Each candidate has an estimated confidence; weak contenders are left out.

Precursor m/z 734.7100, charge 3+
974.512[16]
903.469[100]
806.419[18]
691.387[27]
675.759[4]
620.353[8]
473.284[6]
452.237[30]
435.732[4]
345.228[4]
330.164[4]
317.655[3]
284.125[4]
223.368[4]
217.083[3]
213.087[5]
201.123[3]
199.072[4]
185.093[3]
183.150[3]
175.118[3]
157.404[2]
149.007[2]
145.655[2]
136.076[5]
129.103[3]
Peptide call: IDLSNNQISELAPDAFQGLR selected as M+1 (65%) / IDLSNN(deam)QISELAPDAFQGLR (10%) / IDLSN(deam)NQISELAPDAFQGLR (10%) / IDLSNNQ(deam)ISELAPDAFQGLR (5%)
Protein: Slit homolog 2 protein (SLIT2, O94813)
Organism: Homo sapiens
Fragment matches (first sequence): 175.12 y1 | 345.23 y3 | 473.28 y4 | 620.35 y5 | 691.39 y6 | 806.42 y7 | 903.47 y8 | 452.24 y8++ | 974.51 y9 | 201.12 a2 | 185.09 internal PD-CO | 199.07 internal SE-H2O | 213.09 internal PD | 217.08 internal SE | 284.13 internal APD | 330.16 internal ISE

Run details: Sample organism: Homo sapiens. Digest: trypsin. Fragmentation was carried out by HCD.